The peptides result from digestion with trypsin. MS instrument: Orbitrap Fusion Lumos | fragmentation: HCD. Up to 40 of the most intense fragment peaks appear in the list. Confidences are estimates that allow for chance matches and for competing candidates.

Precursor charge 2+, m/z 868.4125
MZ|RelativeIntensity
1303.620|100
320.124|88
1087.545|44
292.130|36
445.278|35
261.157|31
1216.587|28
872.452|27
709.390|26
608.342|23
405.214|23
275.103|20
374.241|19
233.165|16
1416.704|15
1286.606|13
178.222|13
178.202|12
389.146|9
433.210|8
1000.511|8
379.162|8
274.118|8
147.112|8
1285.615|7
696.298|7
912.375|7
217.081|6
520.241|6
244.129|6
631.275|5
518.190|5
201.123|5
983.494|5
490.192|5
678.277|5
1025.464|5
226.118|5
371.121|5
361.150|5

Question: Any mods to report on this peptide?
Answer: Yep: deamidation on N1.

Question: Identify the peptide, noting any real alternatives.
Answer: N[+0.9840]GFISESQYTYALNK
Reliability: very likely, 95%

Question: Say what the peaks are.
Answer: 147.112 y1, 201.123 internal IS, 217.081 internal SE, 244.129 y2-17, 261.157 y2, 292.130 a3, 320.124 b3, 361.150 internal SQY-18, 374.241 y3, 379.162 internal SQY, 405.214 a4, 433.210 b4, 445.278 y4, 520.241 b5, 608.342 y5, 631.275 b6-18, 709.390 y6, 872.452 y7, 983.494 y8-17, 1000.511 y8, 1087.545 y9, 1216.587 y10, 1285.615 y11-18, 1303.620 y11, 1416.704 y12

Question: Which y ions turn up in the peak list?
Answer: y1, y2, y3, y4, y5, y6, y7, y8, y9, y10, y11 and y12.

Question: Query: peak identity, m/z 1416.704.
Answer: m/z 1416.704 = y12; the last 12 residues (ISESQYTYALNK), charge 1+.

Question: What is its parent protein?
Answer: Complement factor H (CFH, H9H3P6), residues 457 to 471; number of other genes with the same peptide: 1.